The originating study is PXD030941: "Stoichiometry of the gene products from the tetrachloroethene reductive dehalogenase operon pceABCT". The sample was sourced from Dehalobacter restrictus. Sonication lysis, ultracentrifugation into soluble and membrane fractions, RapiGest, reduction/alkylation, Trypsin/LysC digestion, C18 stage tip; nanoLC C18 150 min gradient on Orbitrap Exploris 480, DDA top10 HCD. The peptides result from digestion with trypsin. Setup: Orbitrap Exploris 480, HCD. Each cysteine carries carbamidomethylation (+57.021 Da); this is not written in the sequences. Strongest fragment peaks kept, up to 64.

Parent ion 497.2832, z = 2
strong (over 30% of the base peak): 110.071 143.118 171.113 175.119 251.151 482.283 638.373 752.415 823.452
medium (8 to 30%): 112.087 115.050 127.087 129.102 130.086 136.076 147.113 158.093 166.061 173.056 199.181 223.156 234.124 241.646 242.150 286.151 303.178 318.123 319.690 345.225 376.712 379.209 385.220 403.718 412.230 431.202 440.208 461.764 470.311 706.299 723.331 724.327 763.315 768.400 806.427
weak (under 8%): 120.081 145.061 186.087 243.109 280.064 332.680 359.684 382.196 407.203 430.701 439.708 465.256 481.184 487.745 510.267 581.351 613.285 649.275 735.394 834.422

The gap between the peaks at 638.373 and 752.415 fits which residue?
Gap of 114.042 observed, consistent with residue mass 114.043 for asparagine (N).

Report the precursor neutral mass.
992.552 Da, the result of (m/z minus 1.00728) times 2.

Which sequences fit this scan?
{"AVANGVHGLR": 0.99}

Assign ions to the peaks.
| m/z | ion |
|---|---|
| 175.119 | y1 |
| 345.225 | y3 |
| 482.283 | y4 |
| 581.351 | y5 |
| 638.373 | y6 |
| 319.690 | y6++ |
| 752.415 | y7 |
| 376.712 | y7++ |
| 823.452 | y8 |
| 412.230 | y8++ |
| 461.764 | y9++ |
| 171.113 | b2 |
| 242.150 | b3 |
| 158.093 | y1-NH3 |
| 465.256 | y4-NH3 |
| 735.394 | y7-NH3 |
| 806.427 | y8-NH3 |
| 403.718 | y8-NH3++ |
| 143.118 | a2 |
| 186.087 | int(AN) |
| 243.109 | int(ANG) |
| 110.071 | imm. H |
| 112.087 | imm. R-NH3 |

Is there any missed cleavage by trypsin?
Missed sites: 0.

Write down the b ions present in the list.
b2 and b3.

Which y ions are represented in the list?
y1, y3, y4, y5, y6, y7, y8 and y9.